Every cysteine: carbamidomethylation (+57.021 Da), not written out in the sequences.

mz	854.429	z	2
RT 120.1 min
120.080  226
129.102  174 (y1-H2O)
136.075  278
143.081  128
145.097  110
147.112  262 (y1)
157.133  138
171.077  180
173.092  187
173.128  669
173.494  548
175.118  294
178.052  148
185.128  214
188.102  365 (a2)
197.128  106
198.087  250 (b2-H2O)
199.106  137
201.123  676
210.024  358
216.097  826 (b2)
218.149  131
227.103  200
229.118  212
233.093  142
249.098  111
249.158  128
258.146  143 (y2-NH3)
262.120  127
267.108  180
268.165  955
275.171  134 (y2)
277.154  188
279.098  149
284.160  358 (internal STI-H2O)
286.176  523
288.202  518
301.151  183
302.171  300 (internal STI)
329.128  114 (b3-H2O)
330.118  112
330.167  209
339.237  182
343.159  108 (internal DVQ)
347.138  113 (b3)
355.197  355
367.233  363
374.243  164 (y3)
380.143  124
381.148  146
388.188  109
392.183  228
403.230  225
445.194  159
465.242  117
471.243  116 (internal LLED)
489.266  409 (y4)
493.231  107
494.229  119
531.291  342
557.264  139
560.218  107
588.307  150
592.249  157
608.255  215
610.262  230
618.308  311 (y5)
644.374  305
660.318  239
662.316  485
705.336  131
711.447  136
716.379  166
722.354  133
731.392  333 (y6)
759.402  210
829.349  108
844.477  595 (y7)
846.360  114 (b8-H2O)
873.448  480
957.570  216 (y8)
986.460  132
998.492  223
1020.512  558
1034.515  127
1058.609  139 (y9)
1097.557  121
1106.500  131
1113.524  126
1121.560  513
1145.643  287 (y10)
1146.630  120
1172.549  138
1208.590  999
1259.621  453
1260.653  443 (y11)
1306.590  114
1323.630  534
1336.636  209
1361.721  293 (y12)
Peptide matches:
1. NTMTDSTILLEDVQK, 0.99
Modified residues: none | Theoretical neutral mass: 1706.8397 Da | Share of listed intensity explained: 26% | Bonds covered: 13 of 14 | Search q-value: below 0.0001 | Taxon: Mus musculus

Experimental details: organism=Mus musculus. Proteolysis: trypsin. These are HCD spectra acquired on Orbitrap Fusion Lumos.